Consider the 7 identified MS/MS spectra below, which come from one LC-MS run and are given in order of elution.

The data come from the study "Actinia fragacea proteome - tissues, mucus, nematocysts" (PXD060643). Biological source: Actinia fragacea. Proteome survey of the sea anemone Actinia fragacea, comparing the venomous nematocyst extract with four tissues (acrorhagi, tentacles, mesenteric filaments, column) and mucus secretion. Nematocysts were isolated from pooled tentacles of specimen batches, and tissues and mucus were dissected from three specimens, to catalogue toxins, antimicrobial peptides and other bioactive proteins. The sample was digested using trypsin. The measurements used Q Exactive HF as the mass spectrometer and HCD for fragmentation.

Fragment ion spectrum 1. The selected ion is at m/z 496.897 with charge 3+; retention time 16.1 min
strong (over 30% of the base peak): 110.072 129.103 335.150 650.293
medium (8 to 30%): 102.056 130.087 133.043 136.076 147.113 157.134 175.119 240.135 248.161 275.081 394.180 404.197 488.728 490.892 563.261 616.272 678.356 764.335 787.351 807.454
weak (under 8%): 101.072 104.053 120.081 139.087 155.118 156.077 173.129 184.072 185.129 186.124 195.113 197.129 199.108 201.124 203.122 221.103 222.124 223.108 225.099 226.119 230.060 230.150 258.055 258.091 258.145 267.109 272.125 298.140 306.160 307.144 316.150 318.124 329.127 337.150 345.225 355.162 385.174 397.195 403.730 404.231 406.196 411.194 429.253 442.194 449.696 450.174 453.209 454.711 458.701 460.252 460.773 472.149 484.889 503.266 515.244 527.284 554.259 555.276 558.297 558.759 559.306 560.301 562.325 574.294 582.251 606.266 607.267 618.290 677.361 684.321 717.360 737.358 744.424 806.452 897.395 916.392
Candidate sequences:
#1 EKDSLEHSLDC(+57.02)R, probability 99%
Identified fragments:
175.119  y1
335.150  y2
450.174  y3
563.261  y4
650.293  y5
787.351  y6
394.180  y6²⁺
916.392  y7
458.701  y7²⁺
515.244  y8²⁺
558.759  y9²⁺
616.272  y10²⁺
258.145  b2
318.124  y2-NH3
385.174  y6-H2O²⁺
449.696  y7-H2O²⁺
607.267  y10-H2O²⁺
240.135  b2-H2O
355.162  b3-H2O
442.194  b4-H2O
555.276  b5-H2O
684.321  b6-H2O
411.194  b7-H2O²⁺
454.711  b8-H2O²⁺
102.056  a1
230.150  a2
490.892  prec-H2O³⁺
298.140  int(DSL-H2O)
316.150  int(DSL)
453.209  int(HSLD)
110.072  Imm-H
133.043  Imm-C(cam)
Probable co-eluting peptide: QEYNDGLR, 2+, precursor 497.73. Ions: y3 345.225, y4 460.252, y5 574.294, y6 737.358

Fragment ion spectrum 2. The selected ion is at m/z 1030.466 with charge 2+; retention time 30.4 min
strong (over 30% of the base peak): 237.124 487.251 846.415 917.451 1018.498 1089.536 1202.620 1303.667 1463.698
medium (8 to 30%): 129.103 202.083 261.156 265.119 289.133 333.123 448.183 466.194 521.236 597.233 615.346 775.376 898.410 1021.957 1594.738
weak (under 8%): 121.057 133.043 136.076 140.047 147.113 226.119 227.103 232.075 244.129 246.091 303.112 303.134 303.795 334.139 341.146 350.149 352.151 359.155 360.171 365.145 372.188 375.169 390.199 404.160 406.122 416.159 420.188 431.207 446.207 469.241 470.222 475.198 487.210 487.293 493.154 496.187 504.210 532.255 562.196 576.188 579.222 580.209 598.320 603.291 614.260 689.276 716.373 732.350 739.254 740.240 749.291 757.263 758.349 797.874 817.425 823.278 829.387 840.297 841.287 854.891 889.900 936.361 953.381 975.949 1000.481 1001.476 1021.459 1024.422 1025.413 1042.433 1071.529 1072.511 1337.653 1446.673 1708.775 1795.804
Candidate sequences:
#1 TYGNMC(+57.02)TLTTAAC(+57.02)KPENK, probability 98%
Identified fragments:
147.113  y1
261.156  y2
390.199  y3
487.251  y4
615.346  y5
775.376  y6
846.415  y7
917.451  y8
1018.498  y9
1795.804  y16
898.410  y16²⁺
265.119  b2
1042.433  b9
129.103  y1-H2O
244.129  y2-NH3
372.188  y3-H2O
469.241  y4-H2O
470.222  y4-NH3
598.320  y5-NH3
758.349  y6-NH3
829.387  y7-NH3
1000.481  y9-H2O
1001.476  y9-NH3
889.900  y16-NH3²⁺
1024.422  b9-H2O
1025.413  b9-NH3
237.124  a2
1021.459  prec-H2O²⁺
1021.957  prec-NH3²⁺
227.103  int(PE)
232.075  int(AC(+57.02))
246.091  int(NM)
289.133  int(C(+57.02)K)
303.112  int(GNM)
341.146  int(PEN)
360.171  int(AC(+57.02)K)
375.169  int(C(+57.02)TL)
404.160  int(TAAC(+57.02))
406.122  int(NMC(+57.02))
431.207  int(AAC(+57.02)K)
133.043  Imm-C(cam)
136.076  Imm-Y

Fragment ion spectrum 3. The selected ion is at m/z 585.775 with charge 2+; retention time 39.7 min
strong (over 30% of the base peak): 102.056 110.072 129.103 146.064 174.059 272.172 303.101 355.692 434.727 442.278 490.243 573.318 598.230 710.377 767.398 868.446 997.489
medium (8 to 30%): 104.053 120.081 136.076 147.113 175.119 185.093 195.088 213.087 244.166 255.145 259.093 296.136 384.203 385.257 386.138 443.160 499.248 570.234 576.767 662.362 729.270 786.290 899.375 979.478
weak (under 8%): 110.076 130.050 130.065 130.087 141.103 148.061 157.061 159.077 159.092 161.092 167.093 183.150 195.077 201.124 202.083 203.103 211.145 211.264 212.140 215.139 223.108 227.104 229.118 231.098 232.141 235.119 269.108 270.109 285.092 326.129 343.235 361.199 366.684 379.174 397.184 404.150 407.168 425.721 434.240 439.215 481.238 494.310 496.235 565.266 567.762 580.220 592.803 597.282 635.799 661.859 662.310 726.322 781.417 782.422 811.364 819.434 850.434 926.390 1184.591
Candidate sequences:
#1 (+42.01)-METGHMGLPR, probability 99%
Identified fragments:
175.119  y1
272.172  y2
385.257  y3
442.278  y4
573.318  y5
710.377  y6
355.692  y6²⁺
767.398  y7
384.203  y7²⁺
868.446  y8
434.727  y8²⁺
997.489  y9
499.248  y9²⁺
174.059  b1
303.101  b2
404.150  b3
598.230  b5
729.270  b6
786.290  b7
899.375  b8
255.145  y2-NH3
850.434  y8-H2O
425.721  y8-H2O²⁺
979.478  y9-H2O
490.243  y9-H2O²⁺
285.092  b2-H2O
386.138  b3-H2O
443.160  b4-H2O
580.220  b5-H2O
146.064  a1
570.234  a5
576.767  prec-H2O²⁺
159.077  int(TG)
167.093  int(GH-CO)
183.150  int(LP-CO)
195.088  int(GH)
203.103  int(ET-CO)
211.145  int(LP)
213.087  int(ET-H2O)
231.098  int(ET)
269.108  int(HM)
296.136  int(TGH)
326.129  int(GHM)
439.215  int(HMGL)
102.056  Imm-E
104.053  Imm-M
110.072  Imm-H

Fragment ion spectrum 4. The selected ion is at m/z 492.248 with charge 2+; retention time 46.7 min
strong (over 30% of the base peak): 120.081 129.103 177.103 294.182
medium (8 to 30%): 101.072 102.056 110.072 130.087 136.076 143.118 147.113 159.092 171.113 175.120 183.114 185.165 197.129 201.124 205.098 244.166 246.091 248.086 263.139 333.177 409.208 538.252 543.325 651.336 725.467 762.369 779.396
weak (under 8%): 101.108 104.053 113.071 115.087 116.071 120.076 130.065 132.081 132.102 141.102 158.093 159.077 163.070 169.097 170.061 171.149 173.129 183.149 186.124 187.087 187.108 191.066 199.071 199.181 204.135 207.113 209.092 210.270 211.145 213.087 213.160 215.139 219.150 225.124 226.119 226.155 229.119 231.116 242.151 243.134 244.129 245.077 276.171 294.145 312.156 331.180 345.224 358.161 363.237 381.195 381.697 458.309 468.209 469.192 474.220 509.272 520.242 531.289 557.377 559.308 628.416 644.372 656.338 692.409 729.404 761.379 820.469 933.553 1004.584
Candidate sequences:
#1 GFQLEDFK, probability 99%
Identified fragments:
147.113  y1
294.182  y2
409.208  y3
538.252  y4
651.336  y5
779.396  y6
205.098  b2
129.103  y1-H2O
130.087  y1-NH3
276.171  y2-H2O
520.242  y4-H2O
761.379  y6-H2O
762.369  y6-NH3
381.195  y6-H2O²⁺
187.087  b2-H2O
177.103  a2
358.161  int(LED)
101.072  Imm-Q
101.108  Imm-K
102.056  Imm-E
120.081  Imm-F

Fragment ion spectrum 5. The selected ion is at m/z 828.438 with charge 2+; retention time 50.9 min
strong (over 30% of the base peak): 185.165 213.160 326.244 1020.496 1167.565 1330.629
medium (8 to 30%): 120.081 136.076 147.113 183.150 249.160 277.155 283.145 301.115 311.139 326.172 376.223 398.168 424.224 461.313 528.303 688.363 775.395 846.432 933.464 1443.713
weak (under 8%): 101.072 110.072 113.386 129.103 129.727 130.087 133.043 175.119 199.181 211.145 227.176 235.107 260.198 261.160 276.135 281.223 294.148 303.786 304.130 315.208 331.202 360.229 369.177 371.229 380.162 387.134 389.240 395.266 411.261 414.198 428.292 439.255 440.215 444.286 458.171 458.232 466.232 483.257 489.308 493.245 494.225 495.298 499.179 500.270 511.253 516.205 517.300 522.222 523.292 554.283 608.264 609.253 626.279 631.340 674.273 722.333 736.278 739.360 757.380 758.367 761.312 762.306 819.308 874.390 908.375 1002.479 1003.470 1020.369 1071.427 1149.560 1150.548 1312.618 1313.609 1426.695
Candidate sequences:
#1 IVLYFSSASGNQEIK, probability 99%
Identified fragments:
147.113  y1
260.198  y2
389.240  y3
517.300  y4
631.340  y5
688.363  y6
775.395  y7
846.432  y8
933.464  y9
1020.496  y10
1167.565  y11
1330.629  y12
1443.713  y13
213.160  b2
326.244  b3
489.308  b4
129.103  y1-H2O
130.087  y1-NH3
371.229  y3-H2O
500.270  y4-NH3
757.380  y7-H2O
758.367  y7-NH3
458.232  y9-H2O²⁺
1002.479  y10-H2O
1003.470  y10-NH3
1149.560  y11-H2O
1150.548  y11-NH3
1312.618  y12-H2O
1313.609  y12-NH3
1426.695  y13-NH3
185.165  a2
461.313  a4
235.107  int(FS)
249.160  int(LY-CO)
277.155  int(LY)
283.145  int(YF-CO)
311.139  int(YF)
376.223  int(VLY)
380.162  int(YFS-H2O)
398.168  int(YFS)
424.224  int(LYF)
511.253  int(LYFS)
523.292  int(VLYF)
101.072  Imm-Q
120.081  Imm-F
136.076  Imm-Y

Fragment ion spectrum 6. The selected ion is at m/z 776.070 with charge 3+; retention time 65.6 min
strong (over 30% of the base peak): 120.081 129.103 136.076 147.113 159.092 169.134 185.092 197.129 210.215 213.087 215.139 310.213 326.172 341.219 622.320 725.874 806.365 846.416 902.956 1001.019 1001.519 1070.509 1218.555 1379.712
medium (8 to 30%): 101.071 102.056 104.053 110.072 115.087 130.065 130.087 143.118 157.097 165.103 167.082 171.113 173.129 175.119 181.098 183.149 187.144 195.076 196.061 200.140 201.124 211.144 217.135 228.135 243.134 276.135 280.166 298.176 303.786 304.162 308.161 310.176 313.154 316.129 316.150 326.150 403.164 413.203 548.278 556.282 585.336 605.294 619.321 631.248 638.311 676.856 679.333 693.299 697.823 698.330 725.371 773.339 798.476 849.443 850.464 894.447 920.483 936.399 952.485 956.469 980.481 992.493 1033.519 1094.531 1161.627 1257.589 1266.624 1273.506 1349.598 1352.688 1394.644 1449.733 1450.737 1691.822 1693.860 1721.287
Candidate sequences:
#1 DPIPVLPTVHYNMGGIPTNYK, probability 99%
Identified fragments:
147.113  y1
310.176  y2
622.320  y5
849.443  y8
980.481  y9
1094.531  y10
1257.589  y11
1394.644  y12
697.823  y12²⁺
1691.822  y15
846.416  y15²⁺
902.956  y16²⁺
952.485  y17²⁺
1001.019  y18²⁺
213.087  b2
326.172  b3
129.103  y1-H2O
130.087  y1-NH3
605.294  y5-NH3
894.447  y16-NH3²⁺
195.076  b2-H2O
308.161  b3-H2O
185.092  a2
298.176  a3
228.135  int(GGI)
310.213  int(IPV)
104.053  Imm-M
110.072  Imm-H
136.076  Imm-Y
698.330  y12²⁺ 13C
1001.519  y18²⁺ 13C

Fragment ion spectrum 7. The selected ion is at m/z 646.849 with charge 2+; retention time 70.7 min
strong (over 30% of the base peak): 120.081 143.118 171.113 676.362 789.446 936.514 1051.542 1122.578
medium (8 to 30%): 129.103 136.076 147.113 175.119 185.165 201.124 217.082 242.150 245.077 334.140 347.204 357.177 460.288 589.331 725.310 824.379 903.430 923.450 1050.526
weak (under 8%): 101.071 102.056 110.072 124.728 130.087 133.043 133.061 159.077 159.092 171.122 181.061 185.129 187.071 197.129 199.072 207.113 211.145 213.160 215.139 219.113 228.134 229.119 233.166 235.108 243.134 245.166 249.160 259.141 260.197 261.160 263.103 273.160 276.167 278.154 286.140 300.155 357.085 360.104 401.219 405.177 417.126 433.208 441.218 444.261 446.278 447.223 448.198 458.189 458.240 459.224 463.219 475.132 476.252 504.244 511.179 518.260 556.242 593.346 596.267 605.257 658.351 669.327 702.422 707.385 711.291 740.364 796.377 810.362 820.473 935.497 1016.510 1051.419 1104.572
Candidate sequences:
#1 AVADFLSELATR, probability 99%
Identified fragments:
175.119  y1
276.167  y2
347.204  y3
460.288  y4
589.331  y5
676.362  y6
789.446  y7
936.514  y8
1051.542  y9
1122.578  y10
171.113  b2
242.150  b3
357.177  b4
504.244  b5
259.141  y2-NH3
658.351  y6-H2O
1104.572  y10-H2O
143.118  a2
476.252  a5
159.077  int(AD-CO)
185.129  int(LA)
187.071  int(AD)
199.072  int(SE-H2O)
201.124  int(LS)
215.139  int(EL-CO)
217.082  int(SE)
233.166  int(FL-CO)
235.108  int(DF-CO)
243.134  int(EL)
261.160  int(FL)
263.103  int(DF)
286.140  int(VAD)
334.140  int(ADF)
433.208  int(VADF)
447.223  int(ADFL)
463.219  int(DFLS)
102.056  Imm-E
120.081  Imm-F
Probable co-eluting peptide: DEDDLNFWIK, 2+, precursor 647.80. Ions: y1 147.113, b2 245.077, y2 260.197, b3 360.104, y3 446.278, b4 475.132, y4 593.346, y5 707.385, y6 820.473, y7 935.497, y8 1050.526